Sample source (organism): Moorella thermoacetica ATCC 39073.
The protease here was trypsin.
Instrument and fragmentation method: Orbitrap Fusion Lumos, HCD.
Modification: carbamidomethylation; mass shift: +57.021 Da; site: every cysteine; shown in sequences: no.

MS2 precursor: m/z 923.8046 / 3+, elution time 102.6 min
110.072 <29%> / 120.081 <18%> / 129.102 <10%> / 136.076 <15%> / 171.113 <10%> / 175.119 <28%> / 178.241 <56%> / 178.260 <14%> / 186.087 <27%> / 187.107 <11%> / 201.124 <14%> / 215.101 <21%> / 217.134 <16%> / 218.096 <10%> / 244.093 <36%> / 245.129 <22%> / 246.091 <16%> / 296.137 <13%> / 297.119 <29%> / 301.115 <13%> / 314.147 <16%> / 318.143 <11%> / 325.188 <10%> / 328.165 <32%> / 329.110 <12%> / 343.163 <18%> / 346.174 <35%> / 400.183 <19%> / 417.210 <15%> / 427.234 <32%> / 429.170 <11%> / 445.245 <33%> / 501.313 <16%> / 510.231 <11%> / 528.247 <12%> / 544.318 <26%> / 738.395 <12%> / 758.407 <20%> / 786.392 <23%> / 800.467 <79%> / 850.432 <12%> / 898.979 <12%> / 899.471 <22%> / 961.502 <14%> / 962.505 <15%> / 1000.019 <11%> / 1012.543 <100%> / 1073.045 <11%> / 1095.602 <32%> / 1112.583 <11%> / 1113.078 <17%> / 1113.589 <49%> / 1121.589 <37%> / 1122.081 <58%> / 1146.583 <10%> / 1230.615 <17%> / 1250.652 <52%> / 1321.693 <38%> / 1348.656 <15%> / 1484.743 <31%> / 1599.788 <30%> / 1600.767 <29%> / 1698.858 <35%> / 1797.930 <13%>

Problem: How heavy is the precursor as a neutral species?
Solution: 2768.392 Da, the result of (m/z minus 1.00728) times 3.

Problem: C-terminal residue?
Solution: R (arginine).

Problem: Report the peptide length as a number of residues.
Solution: Number of residues: 25.

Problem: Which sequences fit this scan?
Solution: VDQGQPFTVVVDYAHTPDGLENVLR
Probability correct: 0.99

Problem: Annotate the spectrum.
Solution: 175.119 = y1 | 501.313 = y4 | 800.467 = y7 | 1012.543 = y9 | 1113.589 = y10 | 1250.652 = y11 | 1321.693 = y12 | 1484.743 = y13 | 1599.788 = y14 | 1698.858 = y15 | 1797.930 = y16 | 899.471 = y16 2+ | 1073.045 = y19 2+ | 1121.589 = y20 2+ | 215.101 = b2 | 343.163 = b3 | 400.183 = b4 | 528.247 = b5 | 1112.583 = y20-H2O 2+ | 1113.078 = y20-NH3 2+ | 510.231 = b5-H2O | 187.107 = a2 | 171.113 = int GL | 186.087 = int QG | 201.124 = int TV | 217.134 = int PF-CO | 244.093 = int DQ | 245.129 = int PF | 301.115 = int DQG | 314.147 = int QGQ | 445.245 = int PFTV | 544.318 = int PFTVV | 110.072 = imm(H) | 120.081 = imm(F) | 136.076 = imm(Y)